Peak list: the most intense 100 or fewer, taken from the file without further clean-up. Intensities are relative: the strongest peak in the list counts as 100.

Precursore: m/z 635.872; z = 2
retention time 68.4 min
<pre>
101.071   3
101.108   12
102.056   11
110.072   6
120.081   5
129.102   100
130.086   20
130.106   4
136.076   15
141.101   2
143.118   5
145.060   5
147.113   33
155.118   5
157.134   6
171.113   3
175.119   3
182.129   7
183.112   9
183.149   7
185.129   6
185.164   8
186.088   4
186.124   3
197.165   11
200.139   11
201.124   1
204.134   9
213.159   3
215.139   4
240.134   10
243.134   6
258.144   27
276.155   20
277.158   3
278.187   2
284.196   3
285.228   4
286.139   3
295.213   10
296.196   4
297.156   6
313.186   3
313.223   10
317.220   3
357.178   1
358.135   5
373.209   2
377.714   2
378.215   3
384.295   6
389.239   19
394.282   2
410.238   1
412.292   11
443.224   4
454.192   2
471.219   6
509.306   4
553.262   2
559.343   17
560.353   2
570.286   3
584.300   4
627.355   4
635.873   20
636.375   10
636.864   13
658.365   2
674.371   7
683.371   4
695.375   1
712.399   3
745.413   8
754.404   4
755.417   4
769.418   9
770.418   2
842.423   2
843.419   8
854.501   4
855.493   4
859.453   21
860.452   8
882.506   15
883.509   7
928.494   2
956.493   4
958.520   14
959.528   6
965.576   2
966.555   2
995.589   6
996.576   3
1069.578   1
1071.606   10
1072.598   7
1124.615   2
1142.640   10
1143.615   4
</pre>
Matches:
* KALVNADGIIEK (confident, 99%)
Calculated mass: 1269.7293 Da; Intensity explained: 74%; Backbone bonds with an ion: 11 of 11; Order taken from the database: none
Interpreted peaks:
147.113,y1 +K
276.155,y2 +E
389.239,y3 +I
559.343,y5 +GI
674.371,y6 +D
745.413,y7 +A
373.209,y7++
859.453,y8 +N
958.520,y9 +V
1071.606,y10 +L
1142.640,y11 +A
200.139,b2 +KA
313.223,b3 +L
412.292,b4 +V
712.399,b7 +NAD
769.418,b8 +G
882.506,b9 +I
995.589,b10 +I
129.102,y1-H2O
130.086,y1-NH3
258.144,y2-H2O
842.423,y8-NH3
182.129,b2-H2O
183.112,b2-NH3
295.213,b3-H2O
296.196,b3-NH3
394.282,b4-H2O
509.306,b5-NH3
695.375,b7-NH3
101.108,a1
285.228,a3
384.295,a4
627.355,parent-NH3++
635.873,parent++
143.118,internal GI-CO
157.134,internal AL-CO
171.113,internal GI
185.129,internal AL
185.164,internal LV-CO
186.088,internal NA
213.159,internal LV
215.139,internal IE-CO
243.134,internal IE
284.196,internal ALV
286.139,internal DGI
357.178,internal ADGI
358.135,internal NADG
102.056,imm(E)
130.106,y1-H2O isotope
277.158,y2 isotope
636.375,parent++ isotope
770.418,b8 isotope
860.452,y8 isotope
883.509,b9 isotope
959.528,y9 isotope

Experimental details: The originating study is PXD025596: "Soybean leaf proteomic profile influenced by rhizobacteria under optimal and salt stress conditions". The sample analysed here came from Glycine max. Conditions of this sample: material: leaf; setting: growth chamber, vermiculite; time: 28 days after planting. Proteolytic enzyme: trypsin. Acquired on Q Exactive HF.